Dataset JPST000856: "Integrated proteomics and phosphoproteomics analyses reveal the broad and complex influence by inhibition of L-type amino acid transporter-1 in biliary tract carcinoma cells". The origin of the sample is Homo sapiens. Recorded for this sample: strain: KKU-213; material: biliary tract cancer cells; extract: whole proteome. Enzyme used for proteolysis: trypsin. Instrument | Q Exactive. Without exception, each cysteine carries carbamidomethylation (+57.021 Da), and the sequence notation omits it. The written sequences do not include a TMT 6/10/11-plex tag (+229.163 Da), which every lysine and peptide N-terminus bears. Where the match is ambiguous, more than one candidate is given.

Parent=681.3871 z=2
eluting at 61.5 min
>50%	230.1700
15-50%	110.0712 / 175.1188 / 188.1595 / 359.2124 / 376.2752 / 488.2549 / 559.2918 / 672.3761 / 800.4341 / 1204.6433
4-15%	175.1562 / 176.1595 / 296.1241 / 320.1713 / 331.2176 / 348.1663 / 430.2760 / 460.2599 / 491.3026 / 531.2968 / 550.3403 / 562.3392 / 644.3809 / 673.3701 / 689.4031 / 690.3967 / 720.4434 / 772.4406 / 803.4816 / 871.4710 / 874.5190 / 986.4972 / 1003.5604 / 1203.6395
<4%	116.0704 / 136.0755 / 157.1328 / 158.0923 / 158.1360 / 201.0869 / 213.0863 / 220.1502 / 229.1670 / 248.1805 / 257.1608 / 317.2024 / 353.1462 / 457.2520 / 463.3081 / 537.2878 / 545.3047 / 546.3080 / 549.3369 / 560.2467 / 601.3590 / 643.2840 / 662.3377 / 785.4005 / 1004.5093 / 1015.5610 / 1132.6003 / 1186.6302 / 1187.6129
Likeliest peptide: EEALQADK - 0.99
Monoisotopic mass: 1360.7604 Da; Share of listed intensity explained: 64%; Cleavages seen: 7 of 7; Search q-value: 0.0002; Measured neutral mass: 1360.760 Da; Residues the ladder does not order: none
Marked peaks: 230.1700 tag ion, 376.2752 y1, 559.2918 b3, 488.2549 b2, 672.3761 b4, 359.2124 b1, 800.4341 b5, 331.2176 a1, 562.3392 y3, 986.4972 b7, 460.2599 a2, 690.3967 y4, 803.4816 y5, 531.2968 a3, 491.3026 y2, 644.3809 a4, 874.5190 y6, 1003.5604 y7, 772.4406 a5, 871.4710 b6, 673.3701 y4-NH3, 201.0869 int. EA